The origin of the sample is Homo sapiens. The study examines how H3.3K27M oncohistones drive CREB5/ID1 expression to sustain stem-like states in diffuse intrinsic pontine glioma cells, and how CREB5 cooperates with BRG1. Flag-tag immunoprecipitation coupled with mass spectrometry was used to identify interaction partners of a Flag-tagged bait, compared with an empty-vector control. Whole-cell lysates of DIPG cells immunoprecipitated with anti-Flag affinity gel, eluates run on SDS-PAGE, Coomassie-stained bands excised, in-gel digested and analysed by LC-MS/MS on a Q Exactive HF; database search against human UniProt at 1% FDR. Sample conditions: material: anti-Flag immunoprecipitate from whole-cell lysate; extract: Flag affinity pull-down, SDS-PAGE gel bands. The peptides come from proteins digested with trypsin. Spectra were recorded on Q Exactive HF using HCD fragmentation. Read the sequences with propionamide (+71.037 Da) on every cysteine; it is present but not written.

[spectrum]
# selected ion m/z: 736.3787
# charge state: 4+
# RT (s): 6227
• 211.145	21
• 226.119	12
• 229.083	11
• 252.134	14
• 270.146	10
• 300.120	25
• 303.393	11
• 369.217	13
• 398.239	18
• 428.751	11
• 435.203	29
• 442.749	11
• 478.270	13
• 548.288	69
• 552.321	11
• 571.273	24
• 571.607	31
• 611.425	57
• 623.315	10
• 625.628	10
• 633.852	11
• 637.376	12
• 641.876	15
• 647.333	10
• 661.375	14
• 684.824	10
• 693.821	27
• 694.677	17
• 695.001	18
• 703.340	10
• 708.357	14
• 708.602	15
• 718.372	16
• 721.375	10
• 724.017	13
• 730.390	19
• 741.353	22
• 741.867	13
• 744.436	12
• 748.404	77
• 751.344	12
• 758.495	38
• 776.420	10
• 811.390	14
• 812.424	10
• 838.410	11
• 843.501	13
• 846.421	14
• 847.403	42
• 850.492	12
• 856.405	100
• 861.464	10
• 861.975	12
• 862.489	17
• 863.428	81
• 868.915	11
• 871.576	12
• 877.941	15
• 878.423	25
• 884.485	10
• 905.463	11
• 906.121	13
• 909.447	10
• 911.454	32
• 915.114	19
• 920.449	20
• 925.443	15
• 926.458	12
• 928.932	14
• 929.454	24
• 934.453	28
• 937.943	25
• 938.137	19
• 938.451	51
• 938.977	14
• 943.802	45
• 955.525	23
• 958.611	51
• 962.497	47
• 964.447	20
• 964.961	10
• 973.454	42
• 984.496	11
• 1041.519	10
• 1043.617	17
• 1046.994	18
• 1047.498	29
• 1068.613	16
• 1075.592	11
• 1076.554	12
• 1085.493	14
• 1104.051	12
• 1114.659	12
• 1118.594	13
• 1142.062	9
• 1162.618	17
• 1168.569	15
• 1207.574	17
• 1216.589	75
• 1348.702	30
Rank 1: IPTAKPELFAYPLDWSIVDSILMER with a potassium ion in place of a proton (+37.956 Da) (unlocalised) (highly likely)
Protein's organism: Homo sapiens
Measured neutral mass: 2941.486 Da
Ions assigned: 211.15 = b2 | 252.13 = int(PTA-H2O) | 270.15 = int(PTA) | 369.22 = b7++ | 398.24 = int(PTAK) | 435.20 = y3 | 548.29 = y4 | 661.38 = y5 | 730.39 = y6-H2O | 748.40 = y6 | 751.34 = y12++ | 847.40 = y14-H2O++ | 850.49 = b8 | 856.41 = y14++ | 863.43 = y7 | 911.45 = y23+++ | 925.44 = b16-H2O++ | 928.93 = y15-H2O++ | 934.45 = b16++ | 937.94 = y15++ | 938.45 = y15++ isotope | 943.80 = y24+++ | 962.50 = y8 | 964.45 = y16-H2O++ | 964.96 = y16-NH3++ | 973.45 = y16++ | 1046.99 = y17++ | 1047.50 = y17++ isotope | 1068.61 = b10 | 1075.59 = y9 | 1162.62 = y10 | 1207.57 = y20-H2O++ | 1216.59 = y20++ | 1348.70 = y11